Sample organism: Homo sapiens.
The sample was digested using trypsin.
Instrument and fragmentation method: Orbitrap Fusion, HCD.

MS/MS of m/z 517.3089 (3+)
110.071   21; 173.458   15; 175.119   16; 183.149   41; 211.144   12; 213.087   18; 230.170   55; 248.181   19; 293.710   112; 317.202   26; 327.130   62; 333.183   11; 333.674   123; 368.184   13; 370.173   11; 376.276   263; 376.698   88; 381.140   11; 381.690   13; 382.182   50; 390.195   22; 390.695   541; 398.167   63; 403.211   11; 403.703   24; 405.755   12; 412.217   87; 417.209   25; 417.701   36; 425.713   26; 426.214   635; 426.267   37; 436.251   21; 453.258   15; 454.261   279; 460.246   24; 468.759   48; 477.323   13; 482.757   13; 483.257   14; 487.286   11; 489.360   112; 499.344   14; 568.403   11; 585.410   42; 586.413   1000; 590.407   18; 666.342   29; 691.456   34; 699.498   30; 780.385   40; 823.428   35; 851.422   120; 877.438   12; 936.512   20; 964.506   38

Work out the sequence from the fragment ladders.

From precursor m/z 517.3089 and charge 3+, the neutral mass comes to 1548.905 Da.

y ladder, read from the C-terminal end, beginning with water plus a proton (19.018):
y1 376.276: +357.258 = K(+229.16)
y2 489.360: +113.084 = L/I
y3 586.413: +97.053 = P
y4 699.498: +113.085 = L/I
MH+ exceeds the last y ion by 850.41, corresponding to a gap of unknown composition

b ladder (N-terminus first), start = proton (1.007):
b1 317.202: +316.195 = S with the terminal +229.16
b2 454.261: +137.059 = H
b4 666.342: +212.081 = a gap that fits D + P (order open)
b5 780.385: +114.043 = N
b6 851.422: +71.037 = A
b7 964.506: +113.084 = L/I
Spacing between the final b ion and MH+ minus water: 567.40 = a gap of unknown composition

These singly charged ions give only part of the sequence: [TMT6plex]-SH<gap 212.081>NALPLK[TMT6plex]. L stands for leucine or isoleucine, which have the same mass.

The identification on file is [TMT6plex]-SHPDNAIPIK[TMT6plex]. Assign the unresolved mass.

The gap of 212.081 is PD, calculated 212.080.
Calculated mass 1548.903 Da; observed 1548.905 Da.

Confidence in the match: 99%
Interpreted peaks:
376.276: y1
489.360: y2
586.413: y3
293.710: y3++
699.498: y4
317.202: b1
454.261: b2
666.342: b4
333.674: b4++
780.385: b5
390.695: b5++
851.422: b6
426.214: b6++
964.506: b7
482.757: b7++
568.403: y3-H2O
436.251: b2-H2O
381.690: b5-H2O++
382.182: b5-NH3++
417.209: b6-H2O++
417.701: b6-NH3++
426.267: a2
823.428: a6
936.512: a7
183.149: int. IP-CO
211.144: int. IP
213.087: int. PD
327.130: int. PDN
398.167: int. PDNA
110.071: imm H
230.170: intact tag
483.257: b7++ iso1